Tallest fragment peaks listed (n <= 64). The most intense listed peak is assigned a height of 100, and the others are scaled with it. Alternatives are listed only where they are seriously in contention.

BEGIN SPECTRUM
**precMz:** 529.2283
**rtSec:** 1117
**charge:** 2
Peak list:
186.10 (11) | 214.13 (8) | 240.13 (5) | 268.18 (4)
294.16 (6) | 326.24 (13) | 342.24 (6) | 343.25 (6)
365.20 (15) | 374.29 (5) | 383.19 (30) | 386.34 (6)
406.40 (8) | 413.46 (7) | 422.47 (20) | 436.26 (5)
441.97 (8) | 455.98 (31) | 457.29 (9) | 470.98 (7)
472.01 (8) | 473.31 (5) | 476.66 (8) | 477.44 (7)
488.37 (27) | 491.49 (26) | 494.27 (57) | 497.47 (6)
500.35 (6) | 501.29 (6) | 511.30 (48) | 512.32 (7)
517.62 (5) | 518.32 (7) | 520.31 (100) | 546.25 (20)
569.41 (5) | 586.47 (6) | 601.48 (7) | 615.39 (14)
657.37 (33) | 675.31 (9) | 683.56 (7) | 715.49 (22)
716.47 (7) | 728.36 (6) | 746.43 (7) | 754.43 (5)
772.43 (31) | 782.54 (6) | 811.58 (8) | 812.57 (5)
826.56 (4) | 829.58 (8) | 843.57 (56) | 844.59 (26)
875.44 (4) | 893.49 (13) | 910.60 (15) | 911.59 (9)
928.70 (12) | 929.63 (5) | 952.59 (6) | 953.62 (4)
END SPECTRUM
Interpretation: EGVDYEAM[+15.9949]K, probability 99%
Modifications: oxidation on M8 | Precursor mass error: -1.3 ppm | Intensity explained: 43% | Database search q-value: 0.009 | Precursor neutral mass: 1056.442 Da
Peak assignments:
* 268.18 = b3-H2O
* 294.16 = y2
* 365.20 = y3
* 383.19 = b4-H2O
* 436.26 = y7++
* 455.98 = y8-H2O++
* 494.27 = y4
* 520.31 = precursor-H2O++
* 546.25 = b5-H2O
* 657.37 = y5
* 675.31 = b6-H2O
* 746.43 = b7-H2O
* 754.43 = y6-H2O
* 772.43 = y6
* 893.49 = b8-H2O
* 928.70 = y8
* 929.63 = y8 isotope

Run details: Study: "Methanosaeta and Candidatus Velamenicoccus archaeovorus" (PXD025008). Conditions of this sample: run type: fraction series; organism: Methanosaeta and Candidatus Velamenicoccus archaeovorus (enrichment culture); material: cells; medium: methanogenic medium with limonene as carbon source; fraction: gel slice 10. Digestion: trypsin. Recorded with CID fragmentation (instrument: LTQ Orbitrap Velos). Fragment m/z values are accurate only to about 0.5.